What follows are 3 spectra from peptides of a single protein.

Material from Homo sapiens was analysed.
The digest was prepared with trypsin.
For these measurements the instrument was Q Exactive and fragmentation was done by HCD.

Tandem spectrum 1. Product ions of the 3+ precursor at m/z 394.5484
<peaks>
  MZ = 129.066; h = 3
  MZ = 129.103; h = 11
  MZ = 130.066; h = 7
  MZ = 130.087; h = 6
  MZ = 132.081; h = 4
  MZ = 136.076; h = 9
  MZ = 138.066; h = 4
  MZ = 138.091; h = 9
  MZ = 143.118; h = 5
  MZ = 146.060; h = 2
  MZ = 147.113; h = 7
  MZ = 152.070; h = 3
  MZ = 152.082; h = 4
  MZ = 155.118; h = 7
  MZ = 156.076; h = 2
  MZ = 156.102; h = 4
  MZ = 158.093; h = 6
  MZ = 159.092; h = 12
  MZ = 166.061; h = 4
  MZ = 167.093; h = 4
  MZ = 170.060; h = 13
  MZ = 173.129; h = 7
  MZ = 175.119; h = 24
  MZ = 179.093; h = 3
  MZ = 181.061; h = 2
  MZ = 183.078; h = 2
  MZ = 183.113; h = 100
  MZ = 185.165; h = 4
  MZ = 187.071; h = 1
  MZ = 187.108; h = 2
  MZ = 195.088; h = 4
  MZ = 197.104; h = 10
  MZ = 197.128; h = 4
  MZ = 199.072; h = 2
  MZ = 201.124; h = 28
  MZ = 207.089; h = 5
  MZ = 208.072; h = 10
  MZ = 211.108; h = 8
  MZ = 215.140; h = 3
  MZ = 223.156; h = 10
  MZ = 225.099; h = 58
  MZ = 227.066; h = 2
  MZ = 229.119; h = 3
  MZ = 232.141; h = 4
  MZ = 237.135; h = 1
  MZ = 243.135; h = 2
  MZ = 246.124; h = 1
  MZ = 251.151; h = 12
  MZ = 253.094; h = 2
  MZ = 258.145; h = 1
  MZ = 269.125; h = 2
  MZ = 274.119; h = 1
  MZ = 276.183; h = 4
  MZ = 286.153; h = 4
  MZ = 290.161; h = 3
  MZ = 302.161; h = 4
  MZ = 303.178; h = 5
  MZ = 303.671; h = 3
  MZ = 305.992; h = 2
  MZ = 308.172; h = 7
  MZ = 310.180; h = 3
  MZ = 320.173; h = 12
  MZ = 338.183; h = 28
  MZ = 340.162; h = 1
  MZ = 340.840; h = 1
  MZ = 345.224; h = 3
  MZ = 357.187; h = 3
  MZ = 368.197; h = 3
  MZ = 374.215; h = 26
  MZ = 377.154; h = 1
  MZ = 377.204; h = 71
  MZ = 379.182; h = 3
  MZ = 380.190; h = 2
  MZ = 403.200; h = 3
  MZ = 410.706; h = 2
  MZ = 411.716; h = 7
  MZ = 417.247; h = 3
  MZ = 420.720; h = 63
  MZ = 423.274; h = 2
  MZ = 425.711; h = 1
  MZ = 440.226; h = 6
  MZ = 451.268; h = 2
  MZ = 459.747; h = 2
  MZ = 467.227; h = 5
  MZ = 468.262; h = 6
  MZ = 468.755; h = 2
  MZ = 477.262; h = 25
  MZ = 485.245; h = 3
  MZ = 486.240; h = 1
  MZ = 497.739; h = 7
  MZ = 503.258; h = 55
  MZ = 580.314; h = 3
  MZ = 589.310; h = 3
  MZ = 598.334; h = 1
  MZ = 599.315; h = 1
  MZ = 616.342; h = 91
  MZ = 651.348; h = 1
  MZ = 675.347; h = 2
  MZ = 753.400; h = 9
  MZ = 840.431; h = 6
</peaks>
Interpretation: EVLSHLQ[Deamidated]AQR (firm)
Peak annotations: 158.093 = y(1)-NH3, 175.119 = y(1), 197.104 = int(SH-CO), 201.124 = a(2), 207.089 = int(SH-H2O), 211.108 = b(2)-H2O, 215.140 = int(LQ[Deamidated]-CO), 223.156 = int(HL-CO), 225.099 = int(SH), 229.119 = b(2), 243.135 = int(LQ[Deamidated]), 251.151 = int(HL), 286.153 = y(2)-NH3, 303.178 = y(2), 320.173 = int(LSH-H2O), 338.183 = int(LSH), 357.187 = y(3)-NH3, 374.215 = y(3), 377.204 = y(6)(2+), 411.716 = y(7)-H2O(2+), 420.720 = y(7)(2+), 451.268 = int(LSHL), 467.227 = int(SHLQ[Deamidated]), 468.262 = y(8)-H2O(2+), 477.262 = y(8)(2+), 485.245 = y(4)-H2O, 503.258 = y(4), 599.315 = y(5)-NH3, 616.342 = y(5), 753.400 = y(6), 840.431 = y(7)

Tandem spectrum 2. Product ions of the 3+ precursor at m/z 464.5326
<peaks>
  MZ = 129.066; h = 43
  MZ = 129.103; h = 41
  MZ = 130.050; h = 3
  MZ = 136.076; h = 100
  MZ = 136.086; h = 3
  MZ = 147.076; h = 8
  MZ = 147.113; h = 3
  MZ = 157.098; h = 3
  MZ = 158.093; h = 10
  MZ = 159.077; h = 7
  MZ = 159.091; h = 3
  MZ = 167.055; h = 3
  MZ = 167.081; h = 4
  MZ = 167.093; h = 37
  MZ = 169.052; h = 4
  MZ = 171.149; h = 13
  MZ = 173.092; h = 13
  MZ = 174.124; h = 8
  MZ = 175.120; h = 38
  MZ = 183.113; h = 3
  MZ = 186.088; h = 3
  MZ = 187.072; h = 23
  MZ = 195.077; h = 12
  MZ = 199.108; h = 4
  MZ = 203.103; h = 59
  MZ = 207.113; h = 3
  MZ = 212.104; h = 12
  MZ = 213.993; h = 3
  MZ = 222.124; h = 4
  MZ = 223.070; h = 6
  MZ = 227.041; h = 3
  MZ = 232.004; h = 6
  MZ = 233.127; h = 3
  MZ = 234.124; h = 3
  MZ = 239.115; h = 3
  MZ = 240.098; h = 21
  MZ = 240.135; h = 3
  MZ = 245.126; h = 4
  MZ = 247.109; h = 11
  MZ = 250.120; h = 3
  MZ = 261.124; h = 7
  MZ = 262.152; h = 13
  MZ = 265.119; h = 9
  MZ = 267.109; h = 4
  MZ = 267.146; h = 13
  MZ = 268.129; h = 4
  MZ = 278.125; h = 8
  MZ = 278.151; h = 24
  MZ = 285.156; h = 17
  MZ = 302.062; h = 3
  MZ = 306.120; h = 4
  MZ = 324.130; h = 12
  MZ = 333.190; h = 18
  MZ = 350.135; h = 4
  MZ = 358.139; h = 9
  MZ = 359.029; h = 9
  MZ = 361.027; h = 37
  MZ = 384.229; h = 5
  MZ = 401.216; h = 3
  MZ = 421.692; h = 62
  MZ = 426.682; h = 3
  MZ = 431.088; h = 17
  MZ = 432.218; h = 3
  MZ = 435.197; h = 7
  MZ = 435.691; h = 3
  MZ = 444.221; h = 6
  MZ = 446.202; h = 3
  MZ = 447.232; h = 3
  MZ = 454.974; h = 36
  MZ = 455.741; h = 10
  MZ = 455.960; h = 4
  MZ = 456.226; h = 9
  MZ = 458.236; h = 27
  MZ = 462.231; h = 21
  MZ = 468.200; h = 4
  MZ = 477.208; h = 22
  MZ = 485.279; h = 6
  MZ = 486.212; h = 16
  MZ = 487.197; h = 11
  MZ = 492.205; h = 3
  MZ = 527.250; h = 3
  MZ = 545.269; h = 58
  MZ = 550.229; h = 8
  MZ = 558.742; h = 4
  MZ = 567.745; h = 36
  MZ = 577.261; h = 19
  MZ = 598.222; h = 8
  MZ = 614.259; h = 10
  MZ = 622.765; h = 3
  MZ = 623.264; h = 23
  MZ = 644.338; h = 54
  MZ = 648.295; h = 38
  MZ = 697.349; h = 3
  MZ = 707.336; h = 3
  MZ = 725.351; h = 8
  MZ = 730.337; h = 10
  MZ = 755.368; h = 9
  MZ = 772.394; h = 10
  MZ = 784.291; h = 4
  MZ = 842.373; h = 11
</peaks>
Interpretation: EQYEH[Carbamidomethyl]ADEASR (good)
Peak annotations: 136.076 = imm Y, 158.093 = y(1)-NH3, 175.120 = y(1), 240.098 = b(2)-H2O, 245.126 = y(2)-NH3, 262.152 = y(2), 333.190 = y(3), 421.692 = y(7)(2+), 444.221 = y(4)-H2O, 462.231 = y(4), 477.208 = y(8)-H2O(2+), 486.212 = y(8)(2+), 487.197 = int(YEH[Carbamidomethyl]), 558.742 = y(9)-H2O(2+), 567.745 = y(9)(2+), 577.261 = y(5), 622.765 = y(10)-H2O(2+), 623.264 = y(10)-NH3(2+), 648.295 = y(6), 842.373 = y(7)

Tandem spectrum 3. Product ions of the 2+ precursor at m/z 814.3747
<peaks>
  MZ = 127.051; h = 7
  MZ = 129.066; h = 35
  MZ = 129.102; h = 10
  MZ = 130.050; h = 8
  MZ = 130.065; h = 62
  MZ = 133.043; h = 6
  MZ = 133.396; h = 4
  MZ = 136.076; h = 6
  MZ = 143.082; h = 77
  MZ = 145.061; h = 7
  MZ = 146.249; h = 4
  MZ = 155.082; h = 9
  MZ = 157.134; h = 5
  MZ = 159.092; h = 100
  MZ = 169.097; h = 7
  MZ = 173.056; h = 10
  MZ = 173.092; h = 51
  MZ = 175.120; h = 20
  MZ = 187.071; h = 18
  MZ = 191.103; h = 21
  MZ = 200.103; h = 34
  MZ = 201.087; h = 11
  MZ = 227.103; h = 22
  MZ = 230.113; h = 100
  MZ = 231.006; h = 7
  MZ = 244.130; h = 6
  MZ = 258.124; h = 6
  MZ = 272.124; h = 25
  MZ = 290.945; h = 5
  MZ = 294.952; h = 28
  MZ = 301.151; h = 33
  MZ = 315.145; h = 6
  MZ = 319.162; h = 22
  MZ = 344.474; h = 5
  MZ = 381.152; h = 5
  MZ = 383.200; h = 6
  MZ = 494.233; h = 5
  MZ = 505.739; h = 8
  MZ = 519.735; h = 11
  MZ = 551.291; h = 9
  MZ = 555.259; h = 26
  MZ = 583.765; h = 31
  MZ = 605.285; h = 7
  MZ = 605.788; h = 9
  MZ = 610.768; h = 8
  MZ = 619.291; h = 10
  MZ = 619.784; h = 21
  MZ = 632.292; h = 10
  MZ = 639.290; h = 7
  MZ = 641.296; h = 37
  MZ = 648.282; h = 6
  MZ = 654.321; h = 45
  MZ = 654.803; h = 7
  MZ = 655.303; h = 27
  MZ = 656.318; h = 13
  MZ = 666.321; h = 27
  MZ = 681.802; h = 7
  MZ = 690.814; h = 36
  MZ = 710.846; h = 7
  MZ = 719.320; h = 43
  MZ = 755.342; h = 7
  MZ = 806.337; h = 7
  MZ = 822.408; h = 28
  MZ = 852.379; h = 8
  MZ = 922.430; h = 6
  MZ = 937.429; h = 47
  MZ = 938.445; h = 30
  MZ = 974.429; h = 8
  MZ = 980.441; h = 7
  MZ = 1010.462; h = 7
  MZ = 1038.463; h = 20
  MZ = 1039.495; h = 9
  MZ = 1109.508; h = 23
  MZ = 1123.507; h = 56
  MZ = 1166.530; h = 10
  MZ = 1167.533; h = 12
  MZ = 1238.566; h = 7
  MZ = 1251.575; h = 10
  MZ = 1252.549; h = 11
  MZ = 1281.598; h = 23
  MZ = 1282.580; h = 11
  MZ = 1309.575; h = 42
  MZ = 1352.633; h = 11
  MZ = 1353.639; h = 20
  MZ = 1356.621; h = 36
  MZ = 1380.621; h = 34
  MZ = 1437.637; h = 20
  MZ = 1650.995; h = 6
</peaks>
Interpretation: AAEPERPADEGWAGAT (firm)
Peak annotations: 129.066 = int(AG), 143.082 = b(2), 159.092 = imm W, 169.097 = int(PA), 173.092 = y(2)-H2O, 187.071 = int(AD), 191.103 = y(2), 200.103 = int(AGA), 201.087 = int(AE), 227.103 = int(EP), 230.113 = y(3)-H2O, 244.130 = a(3), 258.124 = int(WA), 272.124 = b(3), 301.151 = y(4)-H2O, 315.145 = int(GWA), 319.162 = y(4), 551.291 = int(PERPA), 654.321 = b(6), 655.303 = b(12)(2+), 666.321 = int(PERPAD), 681.802 = b(13)-H2O(2+), 690.814 = b(13)(2+), 719.320 = b(14)(2+), 806.337 = y(8), 822.408 = b(8), 937.429 = b(9), 974.429 = y(10), 1123.507 = b(11), 1309.575 = b(12), 1352.633 = a(13), 1356.621 = y(13), 1380.621 = b(13), 1437.637 = b(14)

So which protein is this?
Filensin (BFSP1, Q12934).

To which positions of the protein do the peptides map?
EQYEHADEASR (13-23), AAEPERPADEGWAGAT (24-39), EVLSHLQAQR (230-239).

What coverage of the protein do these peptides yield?
Sequence coverage: 37/665 residues, 6%.